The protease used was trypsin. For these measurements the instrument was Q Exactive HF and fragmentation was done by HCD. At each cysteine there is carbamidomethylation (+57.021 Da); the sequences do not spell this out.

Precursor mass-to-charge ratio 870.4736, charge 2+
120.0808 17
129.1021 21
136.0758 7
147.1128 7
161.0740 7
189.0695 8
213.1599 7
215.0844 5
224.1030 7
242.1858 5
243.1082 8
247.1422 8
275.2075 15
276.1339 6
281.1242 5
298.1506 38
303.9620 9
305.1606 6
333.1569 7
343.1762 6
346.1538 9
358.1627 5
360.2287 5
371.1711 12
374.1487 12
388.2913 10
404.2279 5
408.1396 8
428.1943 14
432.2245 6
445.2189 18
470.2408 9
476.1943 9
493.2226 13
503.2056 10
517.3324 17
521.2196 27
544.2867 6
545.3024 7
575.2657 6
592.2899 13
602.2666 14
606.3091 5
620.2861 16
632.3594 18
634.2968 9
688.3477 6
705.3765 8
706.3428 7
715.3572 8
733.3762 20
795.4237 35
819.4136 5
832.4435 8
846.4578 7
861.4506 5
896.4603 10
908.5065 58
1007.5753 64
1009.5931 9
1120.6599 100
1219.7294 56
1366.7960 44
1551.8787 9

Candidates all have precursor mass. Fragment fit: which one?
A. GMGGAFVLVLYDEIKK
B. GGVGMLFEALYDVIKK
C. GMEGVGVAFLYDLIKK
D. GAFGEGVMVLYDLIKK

Answer: A (GMGGAFVLVLYDEIKK). Match counts for b and y ions: 18 for A, 3 for B, 5 for C and 5 for D.

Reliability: 0.99
Interpreted peaks:
mz,ion
120.0808,immonium F
129.1021,y1-H2O
136.0758,immonium Y
147.1128,y1
161.0740,a2
189.0695,b2
213.1599,internal VL
242.1858,internal IK
247.1422,internal FV
275.2075,y2
276.1339,internal GAF
333.1569,internal GGAF
346.1538,a5
358.1627,internal DEI
360.2287,internal FVL
374.1487,b5
388.2913,y3
408.1396,internal YDE
493.2226,a6
503.2056,b6-H2O
517.3324,y4
521.2196,b6
592.2899,a7
620.2861,b7
632.3594,y5
705.3765,a8
715.3572,b8-H2O
733.3762,b8
795.4237,y6
832.4435,b9
908.5065,y7
1007.5753,y8
1120.6599,y9
1219.7294,y10
1366.7960,y11
1551.8787,y14